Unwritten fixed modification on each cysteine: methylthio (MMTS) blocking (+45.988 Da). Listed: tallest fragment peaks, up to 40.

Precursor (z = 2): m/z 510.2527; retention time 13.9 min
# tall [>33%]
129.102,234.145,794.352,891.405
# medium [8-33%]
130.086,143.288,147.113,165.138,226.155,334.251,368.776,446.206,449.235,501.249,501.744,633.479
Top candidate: KPSEESQSK, almost certain, 99%
Formula: C41H70N12O18
Precursor mass error: -2.2 ppm
Explained intensity: 87%
Bonds covered: 5 of 8
Species: Marchantia polymorpha
Precursor neutral mass: 1018.491 Da
Peptide ends: one end was not made by the enzyme
Peak assignments:
* 891.405 = y8
* 129.102 = y1-H2O
* 794.352 = y7
* 234.145 = y2
* 446.206 = y8^2+
* 501.744 = precursor-NH3^2+
* 501.249 = precursor-H2O^2+
* 130.086 = y1-NH3
* 449.235 = y4
* 147.113 = y1
* 226.155 = b2

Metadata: The sample was obtained from Marchantia polymorpha. Digestion: trypsin. Note that the data were acquired on Orbitrap Exploris 480 with HCD fragmentation.